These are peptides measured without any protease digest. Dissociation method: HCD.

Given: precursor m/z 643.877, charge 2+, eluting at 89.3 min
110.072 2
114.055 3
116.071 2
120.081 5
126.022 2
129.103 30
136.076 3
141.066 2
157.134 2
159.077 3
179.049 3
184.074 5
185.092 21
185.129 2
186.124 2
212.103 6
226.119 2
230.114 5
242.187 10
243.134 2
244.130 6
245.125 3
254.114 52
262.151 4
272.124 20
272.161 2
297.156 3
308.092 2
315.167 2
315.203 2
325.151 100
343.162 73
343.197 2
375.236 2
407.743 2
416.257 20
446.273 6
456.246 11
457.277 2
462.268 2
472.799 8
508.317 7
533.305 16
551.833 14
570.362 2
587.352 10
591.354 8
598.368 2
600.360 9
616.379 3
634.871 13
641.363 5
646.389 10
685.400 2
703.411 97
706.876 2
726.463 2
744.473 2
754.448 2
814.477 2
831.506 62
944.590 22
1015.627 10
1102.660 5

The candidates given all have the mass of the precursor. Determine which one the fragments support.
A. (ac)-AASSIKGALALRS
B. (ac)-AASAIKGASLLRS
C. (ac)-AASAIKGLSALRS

C = (ac)-AASAIKGLSALRS.

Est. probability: 0.99
Marked peaks: 262.151: y2, 375.236: y3, 446.273: y4, 533.305: y5, 646.389: y6, 703.411: y7, 831.506: y8, 416.257: y8²⁺, 944.590: y9, 472.799: y9²⁺, 1015.627: y10, 508.317: y10²⁺, 1102.660: y11, 551.833: y11²⁺, 587.352: y12²⁺, 114.055: b1, 185.092: b2, 272.124: b3, 343.162: b4, 456.246: b5, 641.363: b7, 754.448: b8, 591.354: b12²⁺, 245.125: y2-NH3, 685.400: y7-H2O, 814.477: y8-NH3, 407.743: y8-NH3²⁺, 254.114: b3-H2O, 325.151: b4-H2O, 244.130: a3, 315.167: a4, 634.871: p-H2O²⁺, 141.066: internal-AS-H2O, 157.134: internal-AI-CO, 159.077: internal-AS, 185.129: internal-AI, 186.124: internal-KG, 212.103: internal-ASA-H2O, 230.114: internal-ASA, 242.187: internal-IK, 272.161: internal-SAI, 343.197: internal-ASAI